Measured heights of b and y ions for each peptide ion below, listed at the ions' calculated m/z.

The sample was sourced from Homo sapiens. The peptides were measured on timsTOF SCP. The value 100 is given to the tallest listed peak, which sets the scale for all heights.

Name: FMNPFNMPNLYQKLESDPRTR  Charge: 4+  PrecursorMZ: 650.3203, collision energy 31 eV
265.164 80 y4++
279.116 57 b2
393.159 67 b3
430.715 80 y7++
487.257 75 y8++
490.212 69 b4
529.320 58 y4
551.304 53 y9++
615.333 76 y10++
696.865 68 y11++
858.955 64 y14++
981.497 100 y16++
1055.031 13 y17++

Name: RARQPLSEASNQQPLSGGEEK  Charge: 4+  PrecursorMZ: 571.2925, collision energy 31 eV
276.155 5 y2
361.725 47 b6++
408.709 45 y8++
462.219 48 y4
469.762 93 b8++
505.281 99 b9++
512.305 30 b4
519.241 49 y5
548.797 59 b10++
605.818 60 b11++
606.273 48 y6
669.847 100 b12++
719.357 47 y7
733.877 57 b13++
816.410 52 y8

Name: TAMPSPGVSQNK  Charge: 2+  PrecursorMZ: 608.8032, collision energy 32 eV
389.214 20 y3
575.315 100 y5
729.389 90 y7
816.421 77 y8
828.392 28 b9
913.474 89 y9
1044.514 79 y10

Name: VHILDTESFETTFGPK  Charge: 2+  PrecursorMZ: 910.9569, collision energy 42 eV
237.135 100 b2
244.166 32 y2
301.187 31 y3
350.219 48 b3
448.255 23 y4
463.303 29 b4
549.303 29 y5
578.330 50 b5
650.351 25 y6
679.377 33 b6
779.393 27 y7
808.420 8 b7
895.452 14 b8
926.462 19 y8
1013.494 20 y9
1142.536 8 y10
1243.584 10 y11
1272.611 14 b11
1358.611 24 y12
1471.695 21 y13

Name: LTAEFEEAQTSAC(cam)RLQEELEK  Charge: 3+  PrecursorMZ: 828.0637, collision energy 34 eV
215.139 92 b2
259.645 6 y4++
286.176 53 b3
415.219 57 b4
518.282 55 y4
562.287 83 b5
638.322 34 y10++
681.838 92 y11++
691.330 46 b6
732.362 48 y12++
796.391 100 y13++
820.372 60 b7
831.909 63 y14++
854.404 45 b15++
896.431 80 y15++
918.433 73 b16++
960.952 58 y16++
1034.486 42 y17++
1099.008 72 y18++
1134.526 66 y19++
1185.050 62 y20++

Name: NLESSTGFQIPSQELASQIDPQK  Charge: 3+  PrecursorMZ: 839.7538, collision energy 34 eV
228.134 57 b2
275.171 92 y2
357.177 69 b3
372.224 50 y3
408.217 87 y7++
444.209 71 b4
487.251 92 y4
500.277 88 y9++
600.335 56 y5
628.828 69 y11++
632.289 32 b6
689.310 40 b7
720.870 100 y13++
728.394 98 y6
777.412 89 y14++
815.426 78 y7
836.378 28 b8
841.441 66 y15++
886.463 73 y8
914.976 16 y16++
943.486 85 y17++
964.437 41 b9
994.010 45 y18++
999.547 24 y9
1077.521 60 b10
1081.042 38 y20++
1128.589 55 y10

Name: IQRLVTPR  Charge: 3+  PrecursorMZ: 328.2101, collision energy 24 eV
256.171 3 b4++
272.172 34 y2
356.229 39 b6++
371.240 52 y6++
373.219 42 y3
398.251 42 b3
435.269 100 y7++
472.288 67 y4
511.335 18 b4
585.372 87 y5
610.404 29 b5
741.473 3 y6

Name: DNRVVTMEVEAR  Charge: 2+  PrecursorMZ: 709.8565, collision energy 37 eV
246.156 92 y2
474.267 49 y4
485.247 100 b4
584.315 77 b5
603.310 79 y5
734.350 73 y6
835.398 71 y7
934.466 54 y8
945.446 47 b8

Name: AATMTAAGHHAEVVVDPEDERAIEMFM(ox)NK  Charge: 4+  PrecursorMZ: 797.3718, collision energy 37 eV
244.129 66 b3
476.217 59 b5
575.259 25 b12++
618.292 100 b7
675.313 61 b8
781.375 89 b16++
812.372 53 b9
813.369 42 y13++
969.950 36 y16++

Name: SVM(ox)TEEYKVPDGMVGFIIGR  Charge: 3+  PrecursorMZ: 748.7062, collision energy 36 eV
232.140 19 y2
334.143 28 b3
345.224 60 y3
381.237 39 y7++
435.191 41 b4
458.309 52 y4
542.255 15 b9++
564.233 19 b5
581.308 66 y11++
605.377 14 y5
630.842 32 y12++
662.398 100 y6
676.806 43 b12++
693.276 19 b6
694.890 39 y13++
742.326 20 b13++
761.467 67 y7
776.421 28 y14++
791.860 47 b14++
840.943 33 y15++
856.339 30 b7
892.507 20 y8
905.464 32 y16++
949.529 37 y9
955.988 36 y17++
984.434 21 b8
1006.989 34 b18++
1029.505 8 y18++
1064.556 26 y10
1083.503 17 b9
1161.609 16 y11